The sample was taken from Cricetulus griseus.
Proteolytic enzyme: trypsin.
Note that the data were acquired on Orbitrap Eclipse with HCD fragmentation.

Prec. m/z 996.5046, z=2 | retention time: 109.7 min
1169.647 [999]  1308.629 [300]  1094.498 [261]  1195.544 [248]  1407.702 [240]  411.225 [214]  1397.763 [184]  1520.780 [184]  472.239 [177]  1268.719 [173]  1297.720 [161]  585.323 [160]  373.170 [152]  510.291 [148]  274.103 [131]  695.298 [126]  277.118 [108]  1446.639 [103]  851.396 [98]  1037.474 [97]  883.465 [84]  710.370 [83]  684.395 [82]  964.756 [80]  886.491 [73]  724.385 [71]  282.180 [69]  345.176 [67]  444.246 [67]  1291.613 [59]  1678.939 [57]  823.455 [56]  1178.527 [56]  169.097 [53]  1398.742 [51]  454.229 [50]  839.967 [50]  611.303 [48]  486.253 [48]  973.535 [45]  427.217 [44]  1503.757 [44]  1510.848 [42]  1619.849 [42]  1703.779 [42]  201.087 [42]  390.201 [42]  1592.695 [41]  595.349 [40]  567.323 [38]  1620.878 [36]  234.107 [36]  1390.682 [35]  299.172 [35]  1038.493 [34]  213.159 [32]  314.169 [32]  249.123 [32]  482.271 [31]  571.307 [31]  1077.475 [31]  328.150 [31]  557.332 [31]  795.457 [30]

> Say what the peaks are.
{"internal VI": 213.159, "y2": 234.107, "b3": 274.103, "internal DVV": 314.169, "a4": 345.176, "b4": 373.170, "a5": 444.246, "b5-H2O": 454.229, "b5": 472.239, "a6": 557.332, "b6": 585.323, "b7": 684.395, "y7": 695.298, "y8": 851.396, "y9": 1037.474, "y10-NH3": 1077.475, "y10": 1094.498, "y11-NH3": 1178.527, "y11": 1195.544, "y12-NH3": 1291.613, "b12": 1297.720, "y12": 1308.629, "y13-NH3": 1390.682, "y13": 1407.702, "y14-NH3": 1503.757, "y14": 1520.780, "y15": 1619.849}

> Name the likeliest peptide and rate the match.
TGDVVIVLTGWRPGSGYTN
Probability: 0.99

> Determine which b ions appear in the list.
b3, b4, b5, b6, b7 and b12.

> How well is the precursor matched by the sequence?
Taking 996.5129 as the calculated m/z, the error equals -8.3 ppm.